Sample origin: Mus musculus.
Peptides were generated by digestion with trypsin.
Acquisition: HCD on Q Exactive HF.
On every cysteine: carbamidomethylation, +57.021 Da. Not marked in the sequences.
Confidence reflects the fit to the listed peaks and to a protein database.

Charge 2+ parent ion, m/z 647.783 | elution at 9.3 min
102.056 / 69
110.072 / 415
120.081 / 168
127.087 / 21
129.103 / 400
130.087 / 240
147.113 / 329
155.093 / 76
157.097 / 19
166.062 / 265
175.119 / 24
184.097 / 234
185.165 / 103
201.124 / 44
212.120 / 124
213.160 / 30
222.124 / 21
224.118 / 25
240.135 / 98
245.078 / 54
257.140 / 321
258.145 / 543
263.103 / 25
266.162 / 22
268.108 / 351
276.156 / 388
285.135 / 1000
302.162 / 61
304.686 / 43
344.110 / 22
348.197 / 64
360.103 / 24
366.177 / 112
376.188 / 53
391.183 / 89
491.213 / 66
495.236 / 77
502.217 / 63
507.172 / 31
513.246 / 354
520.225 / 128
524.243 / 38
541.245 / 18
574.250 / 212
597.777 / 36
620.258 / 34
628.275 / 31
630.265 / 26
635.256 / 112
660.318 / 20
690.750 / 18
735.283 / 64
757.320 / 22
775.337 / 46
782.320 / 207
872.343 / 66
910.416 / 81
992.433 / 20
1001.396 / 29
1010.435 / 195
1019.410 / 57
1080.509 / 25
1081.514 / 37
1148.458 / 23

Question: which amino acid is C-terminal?
Lysine, symbol K.

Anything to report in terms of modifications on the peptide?
Yes, record succinylation on K3.

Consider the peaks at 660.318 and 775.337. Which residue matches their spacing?
Gap 115.019: aspartate (D), residue mass 115.027.

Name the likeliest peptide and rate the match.
FHK(succ)FDEDEK
Estimated confidence: 99%

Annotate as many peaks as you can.
147.113 (y1), 276.156 (y2), 391.183 (y3), 520.225 (y4), 635.256 (y5), 782.320 (y6), 1010.435 (y7), 574.250 (y8^2+), 285.135 (b2), 513.246 (b3), 660.318 (b4), 775.337 (b5), 1019.410 (b7), 1148.458 (b8), 129.103 (y1-H2O), 130.087 (y1-NH3), 258.145 (y2-H2O), 502.217 (y4-H2O), 495.236 (b3-H2O), 1001.396 (b7-H2O), 257.140 (a2), 245.078 (internal DE), 263.103 (internal FD), 360.103 (internal DED), 366.177 (internal HK(succ)), 376.188 (internal K(succ)F), 491.213 (internal K(succ)FD), 507.172 (internal FDED), 620.258 (internal K(succ)FDE), 628.275 (internal HK(succ)FD), 102.056 (immonium E), 110.072 (immonium H), 120.081 (immonium F)

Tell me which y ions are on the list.
y1, y2, y3, y4, y5, y6, y7 and y8.

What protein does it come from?
Glycerol-3-phosphate dehydrogenase, mitochondrial (Gpd2, Q64521), residues 632 to 640.

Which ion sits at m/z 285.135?
Peak at m/z 285.135, assigned b2: the first 2 residues (FH), charge 1+.

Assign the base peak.
What appears at m/z 285.135 is b2, namely the first 2 residues (FH), charge 1+.